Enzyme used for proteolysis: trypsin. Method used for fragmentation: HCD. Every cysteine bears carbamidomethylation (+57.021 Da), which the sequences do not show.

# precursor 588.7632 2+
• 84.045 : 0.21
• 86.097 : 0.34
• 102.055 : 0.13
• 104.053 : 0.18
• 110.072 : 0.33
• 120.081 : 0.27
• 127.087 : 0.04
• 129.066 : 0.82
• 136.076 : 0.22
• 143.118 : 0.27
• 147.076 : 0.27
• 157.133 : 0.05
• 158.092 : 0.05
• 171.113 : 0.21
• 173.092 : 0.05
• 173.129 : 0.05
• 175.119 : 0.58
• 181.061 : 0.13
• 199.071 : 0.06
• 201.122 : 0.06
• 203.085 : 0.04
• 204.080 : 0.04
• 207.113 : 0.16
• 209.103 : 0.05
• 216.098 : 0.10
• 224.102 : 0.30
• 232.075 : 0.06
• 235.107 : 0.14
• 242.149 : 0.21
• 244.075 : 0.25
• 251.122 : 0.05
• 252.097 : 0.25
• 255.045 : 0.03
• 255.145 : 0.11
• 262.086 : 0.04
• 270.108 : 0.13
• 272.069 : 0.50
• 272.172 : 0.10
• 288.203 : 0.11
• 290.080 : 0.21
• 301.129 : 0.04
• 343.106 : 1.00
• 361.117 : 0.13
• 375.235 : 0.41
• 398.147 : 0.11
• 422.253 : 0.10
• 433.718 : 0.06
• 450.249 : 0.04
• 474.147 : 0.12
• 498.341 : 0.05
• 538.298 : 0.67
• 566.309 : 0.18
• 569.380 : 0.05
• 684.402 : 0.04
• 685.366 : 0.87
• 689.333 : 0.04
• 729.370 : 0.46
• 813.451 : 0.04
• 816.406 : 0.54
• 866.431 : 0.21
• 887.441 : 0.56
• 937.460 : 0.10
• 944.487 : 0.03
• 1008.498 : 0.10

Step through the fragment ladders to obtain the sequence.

The precursor sits at m/z 588.7632 with charge 2+, so the neutral mass is 1175.512 Da.

We read the y series from the C-terminus, starting from water plus a proton (19.018):
y1 175.119: +156.101 = R
y2 288.203: +113.084 = L/I
y3 375.235: +87.032 = S
y4 538.298: +163.063 = Y
y5 685.366: +147.068 = F
y6 816.406: +131.040 = M
y7 887.441: +71.035 = A
From the final y ion to the full peptide (MH+): 289.08 = possibly C(+57.02) + E

b series from the N-terminal end, starting value H+ (1.007):
b2 290.080: +289.073 = possibly C(+57.02) + E
b3 361.117: +71.037 = A

These steps get as far as <gap 289.073>AMFYSLR, leaving the gaps open. I and L are not distinguished.

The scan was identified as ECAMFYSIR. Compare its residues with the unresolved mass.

289.073: EC(cam), 289.073 by calculation
The whole peptide comes to 1175.510 Da, against 1175.512 measured.

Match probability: 99%
Fragment ions: imm(E-H2O) (84.045) | imm(L/I) (86.097) | a1 (102.055) | imm(M) (104.053) | imm(F) (120.081) | imm(Y) (136.076) | y1-NH3 (158.092) | internal SI-CO (173.129) | y1 (175.119) | internal SI (201.122) | internal AM (203.085) | internal CA-CO (204.080) | internal CA (232.075) | a2 (262.086) | b2-H2O (272.069) | y2 (288.203) | b2 (290.080) | b3-H2O (343.106) | b3 (361.117) | y3 (375.235) | b4-H2O (474.147) | y4 (538.298) | y5 (685.366) | y6 (816.406) | y7 (887.441)